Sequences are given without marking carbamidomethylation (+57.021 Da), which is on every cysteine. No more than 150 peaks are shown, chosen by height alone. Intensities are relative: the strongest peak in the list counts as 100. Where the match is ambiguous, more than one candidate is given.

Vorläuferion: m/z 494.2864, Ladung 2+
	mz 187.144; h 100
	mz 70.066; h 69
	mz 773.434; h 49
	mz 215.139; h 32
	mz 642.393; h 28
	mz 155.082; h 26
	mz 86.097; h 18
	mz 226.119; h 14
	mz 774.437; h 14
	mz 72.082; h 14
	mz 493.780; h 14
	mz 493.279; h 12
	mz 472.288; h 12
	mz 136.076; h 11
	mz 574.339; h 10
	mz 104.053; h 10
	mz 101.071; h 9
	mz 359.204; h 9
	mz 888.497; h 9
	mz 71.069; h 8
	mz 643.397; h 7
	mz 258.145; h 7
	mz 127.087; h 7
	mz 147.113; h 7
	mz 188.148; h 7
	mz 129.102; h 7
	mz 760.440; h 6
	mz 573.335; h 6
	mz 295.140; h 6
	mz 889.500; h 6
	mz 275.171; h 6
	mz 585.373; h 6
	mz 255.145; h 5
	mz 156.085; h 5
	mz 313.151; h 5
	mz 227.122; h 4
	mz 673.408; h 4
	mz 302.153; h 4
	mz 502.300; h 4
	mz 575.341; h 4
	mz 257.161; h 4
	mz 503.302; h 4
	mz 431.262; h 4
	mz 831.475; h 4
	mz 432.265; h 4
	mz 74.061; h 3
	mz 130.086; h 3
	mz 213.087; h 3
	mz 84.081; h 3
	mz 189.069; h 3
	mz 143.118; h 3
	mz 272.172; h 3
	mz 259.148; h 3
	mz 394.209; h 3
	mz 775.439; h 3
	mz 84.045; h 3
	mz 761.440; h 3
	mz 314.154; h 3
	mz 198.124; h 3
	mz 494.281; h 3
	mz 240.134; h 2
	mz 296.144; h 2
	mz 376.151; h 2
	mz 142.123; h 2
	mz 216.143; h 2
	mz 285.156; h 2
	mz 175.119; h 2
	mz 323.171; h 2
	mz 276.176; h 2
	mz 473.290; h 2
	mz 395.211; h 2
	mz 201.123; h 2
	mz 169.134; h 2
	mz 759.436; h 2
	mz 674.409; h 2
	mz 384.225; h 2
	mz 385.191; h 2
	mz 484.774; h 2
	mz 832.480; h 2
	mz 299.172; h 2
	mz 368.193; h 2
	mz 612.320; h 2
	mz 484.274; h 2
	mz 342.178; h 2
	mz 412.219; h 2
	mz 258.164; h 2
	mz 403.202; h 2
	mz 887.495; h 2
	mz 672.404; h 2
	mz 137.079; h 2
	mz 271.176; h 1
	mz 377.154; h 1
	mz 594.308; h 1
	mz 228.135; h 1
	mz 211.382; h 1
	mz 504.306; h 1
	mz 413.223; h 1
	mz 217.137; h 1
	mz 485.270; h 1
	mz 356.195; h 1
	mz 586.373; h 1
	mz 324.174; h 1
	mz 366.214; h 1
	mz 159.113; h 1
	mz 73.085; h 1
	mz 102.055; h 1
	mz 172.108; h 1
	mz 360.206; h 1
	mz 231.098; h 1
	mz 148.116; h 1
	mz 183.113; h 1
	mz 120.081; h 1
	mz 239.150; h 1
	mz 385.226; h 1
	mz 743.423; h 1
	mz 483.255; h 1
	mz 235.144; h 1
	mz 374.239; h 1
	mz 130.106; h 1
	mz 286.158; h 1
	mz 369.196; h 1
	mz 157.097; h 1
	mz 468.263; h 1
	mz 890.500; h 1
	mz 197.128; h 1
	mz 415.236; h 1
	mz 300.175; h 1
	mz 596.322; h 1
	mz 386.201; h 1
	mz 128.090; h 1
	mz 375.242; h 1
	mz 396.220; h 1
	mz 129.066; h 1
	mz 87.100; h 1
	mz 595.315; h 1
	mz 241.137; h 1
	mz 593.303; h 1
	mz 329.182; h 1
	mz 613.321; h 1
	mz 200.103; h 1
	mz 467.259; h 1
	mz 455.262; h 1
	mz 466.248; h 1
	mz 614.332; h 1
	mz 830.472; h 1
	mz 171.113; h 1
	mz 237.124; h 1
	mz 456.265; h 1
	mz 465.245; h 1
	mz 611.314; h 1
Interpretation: TIMGLLSPR - 99%
Modified residues: none; Theoretical neutral mass: 986.5583 Da; Precursor error: -0.0 ppm; Intensity explained: 54%; Backbone bonds with an ion: 7 of 8; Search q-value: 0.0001; Protein: High-affinity branched-chain amino acid transport ATP-binding protein (braG or livF, Q55753); Protein positions: 62-70; Neutral mass: 986.558 Da; Order not shown by the fragments: T1-I2
Interpreted peaks:
a2+	187.144
immonium P	70.066
y7+	773.434
b2+	215.139
y6+	642.393
immonium L/I	86.097
y7+ M+1	774.437
y4+	472.288
immonium M	104.053
y3+	359.204
immonium P M+1	71.069
y6+ M+1	643.397
a2+ M+1	188.148
y5+	585.373
y2-NH3+	255.145
int(IMG)	302.153
a1+	74.061
int(MG)	189.069
int(GL-CO)	143.118
y2+	272.172
y7+ M+2	775.439
b2+ M+1	216.143
y1+	175.119
y4+ M+1	473.290
int(LS)	201.123
b4-H2O+	385.191
y3-NH3+	342.178
b4+	403.202
y4-NH3++	228.135
y5+ M+1	586.373
y3+ M+1	360.206
int(LS-H2O)	183.113
b2-H2O+	197.128
int(IMGL)	415.236
immonium L/I M+1	87.100
y4-NH3+	455.262
int(GL)	171.113

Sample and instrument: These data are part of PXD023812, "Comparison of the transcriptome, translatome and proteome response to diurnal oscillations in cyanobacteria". Taxon: Synechocystis sp. PCC 6803 substr. GT-I. Experimental condition: strain: PCC 6803 substrain GT-I; material: cells; medium: BG-11; setting: turbidostat photobioreactor, artificial day-night light regime, 7% CO2. Cleaved with trypsin. Spectra were acquired by HCD fragmentation; the instrument was Q Exactive HF.